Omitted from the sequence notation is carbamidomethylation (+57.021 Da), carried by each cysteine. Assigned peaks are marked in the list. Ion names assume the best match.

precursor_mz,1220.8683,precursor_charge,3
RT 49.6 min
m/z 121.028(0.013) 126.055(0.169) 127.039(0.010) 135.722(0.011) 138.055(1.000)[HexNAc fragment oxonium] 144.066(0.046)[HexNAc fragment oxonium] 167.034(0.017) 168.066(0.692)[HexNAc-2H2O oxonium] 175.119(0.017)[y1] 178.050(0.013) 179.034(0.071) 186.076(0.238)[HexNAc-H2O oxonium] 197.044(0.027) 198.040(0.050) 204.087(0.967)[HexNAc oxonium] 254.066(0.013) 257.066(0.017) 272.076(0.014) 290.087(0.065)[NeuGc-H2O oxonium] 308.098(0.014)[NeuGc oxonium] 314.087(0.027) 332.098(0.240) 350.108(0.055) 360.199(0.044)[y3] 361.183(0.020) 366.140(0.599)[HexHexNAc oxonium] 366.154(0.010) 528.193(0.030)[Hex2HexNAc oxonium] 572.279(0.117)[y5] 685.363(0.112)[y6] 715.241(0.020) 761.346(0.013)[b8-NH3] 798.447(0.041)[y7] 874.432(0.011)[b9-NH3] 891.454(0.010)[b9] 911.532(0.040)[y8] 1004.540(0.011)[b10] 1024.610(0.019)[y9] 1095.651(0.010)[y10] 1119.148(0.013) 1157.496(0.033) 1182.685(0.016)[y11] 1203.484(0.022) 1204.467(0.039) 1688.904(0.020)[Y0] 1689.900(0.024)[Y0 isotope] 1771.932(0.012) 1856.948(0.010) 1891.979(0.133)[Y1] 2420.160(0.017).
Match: YTGN(HexNAc5Hex4NeuGc1)ASALLILPDQGR as its M+1 isotope, 90%
Modifications: an N-glycan of composition HexNAc5Hex4NeuGc1 on N4 | Formula: C149H243N27O78 | Calculated mass: 3658.5878 Da | Bond coverage: 9 of 15 | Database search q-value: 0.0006 | Source protein: Serine protease inhibitor A3K (Serpina3k, P07759) | Protein's organism: Mus musculus | Observed mass: 3659.583 Da (M+1 peak) | Residues whose order the peaks leave open: Y1-A5, P12-D13, Q14-G15

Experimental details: organism=Mus musculus. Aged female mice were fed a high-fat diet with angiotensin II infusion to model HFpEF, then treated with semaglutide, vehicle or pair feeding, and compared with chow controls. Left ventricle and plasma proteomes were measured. The proteins were cleaved with trypsin. Fragmentation mode: HCD.